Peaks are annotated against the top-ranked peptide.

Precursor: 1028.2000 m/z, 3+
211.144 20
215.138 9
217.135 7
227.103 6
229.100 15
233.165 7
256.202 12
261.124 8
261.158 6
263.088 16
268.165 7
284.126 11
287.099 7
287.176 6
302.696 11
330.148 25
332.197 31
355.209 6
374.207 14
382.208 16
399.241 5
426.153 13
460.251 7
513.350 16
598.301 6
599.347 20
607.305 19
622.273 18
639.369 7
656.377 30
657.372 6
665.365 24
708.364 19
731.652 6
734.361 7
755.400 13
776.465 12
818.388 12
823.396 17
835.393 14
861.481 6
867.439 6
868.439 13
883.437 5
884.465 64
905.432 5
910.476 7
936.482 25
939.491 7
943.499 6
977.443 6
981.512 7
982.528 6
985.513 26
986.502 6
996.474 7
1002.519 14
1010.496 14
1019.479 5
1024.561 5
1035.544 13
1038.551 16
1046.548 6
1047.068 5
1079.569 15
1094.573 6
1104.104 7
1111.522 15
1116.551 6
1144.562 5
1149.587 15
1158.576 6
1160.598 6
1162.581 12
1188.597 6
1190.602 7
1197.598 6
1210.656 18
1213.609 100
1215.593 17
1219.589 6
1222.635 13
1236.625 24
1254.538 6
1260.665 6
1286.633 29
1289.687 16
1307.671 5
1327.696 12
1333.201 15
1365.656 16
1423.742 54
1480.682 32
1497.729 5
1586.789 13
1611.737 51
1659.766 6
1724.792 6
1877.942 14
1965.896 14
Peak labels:
m/z 460.25: y4
m/z 656.38: y6 +PV
m/z 884.47: y8 +PM
m/z 985.51: y9 +T
m/z 1116.55: y10 +M
m/z 1213.61: y11 +P
m/z 607.31: y11^2
m/z 1423.74: y13 +PI
m/z 1586.79: y14 +Y
m/z 263.09: b2 +MM
m/z 426.15: b3 +Y
m/z 622.27: b5 +PV
m/z 818.39: b7 +PV
m/z 905.43: b8 +S
m/z 1158.58: b11 +PGV
m/z 1286.63: b12 +Q
m/z 867.44: y8-17
m/z 598.30: y11-18^2
m/z 1222.64: y23-17^2
m/z 1365.66: b13-18
m/z 330.15: internal PMT
m/z 374.21: internal PLY
m/z 382.21: internal PGVQ
Proposed peptide: MMYPVPVSPGVQPLYPIPMTPMPVNQAK - 99%
Mods: none; Calculated monoisotopic mass: 3081.5564 Da; Bonds covered: 15 of 27; Source protein: Ataxin-2 (ATXN2, Q99700); Location: 968-995

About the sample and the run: The sample was sourced from Homo sapiens. Conditions of this sample: strain: OVISE; material: cultured cells; genotype: ARID1A mutant with tet-inducible wild-type ARID1A; treatment: doxycycline (ARID1A induction); dose: 1 µg/ml; time: 96 h; medium: RPMI 1640 with 10% fetal calf serum. Tandem mass spectra were obtained by HCD.